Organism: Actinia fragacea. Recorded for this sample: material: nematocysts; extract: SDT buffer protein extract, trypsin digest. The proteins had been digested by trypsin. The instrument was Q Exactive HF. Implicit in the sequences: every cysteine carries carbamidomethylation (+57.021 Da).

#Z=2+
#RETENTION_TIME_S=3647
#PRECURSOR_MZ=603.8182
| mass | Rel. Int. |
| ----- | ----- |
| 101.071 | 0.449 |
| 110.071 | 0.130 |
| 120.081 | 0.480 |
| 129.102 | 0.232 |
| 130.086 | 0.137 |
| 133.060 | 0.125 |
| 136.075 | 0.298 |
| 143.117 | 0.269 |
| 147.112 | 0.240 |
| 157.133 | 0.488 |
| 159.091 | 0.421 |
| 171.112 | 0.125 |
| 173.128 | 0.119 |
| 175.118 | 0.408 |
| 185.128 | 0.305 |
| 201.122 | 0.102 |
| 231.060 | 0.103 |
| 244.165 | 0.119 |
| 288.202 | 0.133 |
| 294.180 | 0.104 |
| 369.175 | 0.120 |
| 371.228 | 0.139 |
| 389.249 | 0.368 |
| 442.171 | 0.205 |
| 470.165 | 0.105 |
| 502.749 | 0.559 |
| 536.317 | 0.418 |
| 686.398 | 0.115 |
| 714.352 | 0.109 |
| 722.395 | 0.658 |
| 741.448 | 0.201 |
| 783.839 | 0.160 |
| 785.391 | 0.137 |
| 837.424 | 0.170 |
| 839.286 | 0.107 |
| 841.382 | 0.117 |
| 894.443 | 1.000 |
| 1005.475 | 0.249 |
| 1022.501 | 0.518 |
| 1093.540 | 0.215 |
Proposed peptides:
1) LAQGDWFTLR (very strong, 99%)
Mods: none
Monoisotopic mass: 1205.6193 Da
Error: +2.1 ppm
Share of listed intensity explained: 65%
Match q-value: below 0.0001
Neutral mass: 1205.622 Da
Order not fixed by the main ion series: none
Explained peaks: y7 894.443, y5 722.395, y8-18^2 502.749, y8 1022.501, a2 157.133, Imm-F 120.081, Imm-Q 101.071, Imm-W 159.091, y4 536.317, y1 175.118, y3 389.249, b2 185.128, y8-17 1005.475, y9 1093.540, y6 837.424, y2 288.202